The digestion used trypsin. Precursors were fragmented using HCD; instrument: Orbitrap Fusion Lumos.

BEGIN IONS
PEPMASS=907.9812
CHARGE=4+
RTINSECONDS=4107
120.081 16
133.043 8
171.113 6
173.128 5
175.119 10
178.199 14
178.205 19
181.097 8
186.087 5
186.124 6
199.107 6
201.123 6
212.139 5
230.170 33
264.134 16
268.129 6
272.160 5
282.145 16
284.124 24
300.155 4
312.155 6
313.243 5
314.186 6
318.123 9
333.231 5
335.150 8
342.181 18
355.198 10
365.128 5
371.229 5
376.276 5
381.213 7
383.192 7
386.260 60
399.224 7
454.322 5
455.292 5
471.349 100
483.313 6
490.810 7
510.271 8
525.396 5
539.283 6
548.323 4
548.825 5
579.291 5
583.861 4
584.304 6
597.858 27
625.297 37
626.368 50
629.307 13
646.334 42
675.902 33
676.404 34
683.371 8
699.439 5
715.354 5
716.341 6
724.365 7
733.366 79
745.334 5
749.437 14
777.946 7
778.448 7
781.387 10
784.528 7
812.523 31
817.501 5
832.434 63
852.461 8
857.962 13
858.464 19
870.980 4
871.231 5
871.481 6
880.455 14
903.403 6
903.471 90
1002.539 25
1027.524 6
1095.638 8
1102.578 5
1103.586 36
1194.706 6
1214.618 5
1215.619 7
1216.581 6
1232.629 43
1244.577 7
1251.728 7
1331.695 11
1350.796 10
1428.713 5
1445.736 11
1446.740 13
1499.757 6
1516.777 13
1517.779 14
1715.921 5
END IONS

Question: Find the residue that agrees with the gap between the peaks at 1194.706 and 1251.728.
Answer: The spacing of 57.022 matches glycine (G), whose residue mass is 57.021.

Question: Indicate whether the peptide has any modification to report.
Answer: Yes, report a TMT 6/10/11-plex tag on K2, carbamidomethylation on C14 and carbamidomethylation on C31.

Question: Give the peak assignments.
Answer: 175.119 y1 +R; 335.150 y2 +C(+57.02); 646.334 y5 +PTI; 733.366 y6 +S; 832.434 y7 +V; 903.471 y8 +A; 1002.539 y9 +V; 1103.586 y10 +T; 1232.629 y11 +E; 1331.695 y12 +V; 1445.736 y13 +N; 1516.777 y14 +A; 471.349 b2 +LK(+229.16); 333.231 b4++ +PP; 812.523 b5 +F; 455.292 b6++ +P; 490.810 b7++ +A; 1095.638 b8 +D; 548.323 b8++; 1194.706 b9 +V; 597.858 b9++; 1251.728 b10 +G; 626.368 b10++; 1350.796 b11 +V; 675.902 b11++; 749.437 b12++ +F; 777.946 b13++ +G; 857.962 b14++ +C(+57.02); 318.123 y2-NH3; 629.307 y5-NH3; 715.354 y6-H2O; 716.341 y6-NH3; 1214.618 y11-H2O; 1428.713 y13-NH3; 1499.757 y14-NH3; 454.322 b2-NH3; 784.528 a5; 171.113 int VA; 173.128 int TV-CO; 181.097 int PT-H2O; 186.087 int AN; 199.107 int PT; 201.123 int TV; 272.160 int TVA; 282.145 int PTT-H2O; 284.124 int PAD; 300.155 int PTT; 342.181 int PPF; 355.198 int AVSP; 365.128 int FGC(+57.02); 371.229 int TVAV; 383.192 int PADV; 399.224 int PTTV; 510.271 int PPFPA; 539.283 int PADVGV; 584.304 int PTTVAN; 625.297 int PPFPAD; 699.439 int K(+229.16)PPF; 120.081 imm(F); 133.043 imm(C(cam)); 230.170 tag ion; 548.825 b8++ iso1; 676.404 b11++ iso1; 778.448 b13++ iso1; 858.464 b14++ iso1; 1215.619 y11-H2O iso1; 1446.740 y13 iso1; 1517.779 y14 iso1

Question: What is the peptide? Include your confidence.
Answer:
* LK(+229.16)PPFPADVGVFGC(+57.02)PTTVANVETVAVSPTIC(+57.02)R, 0.98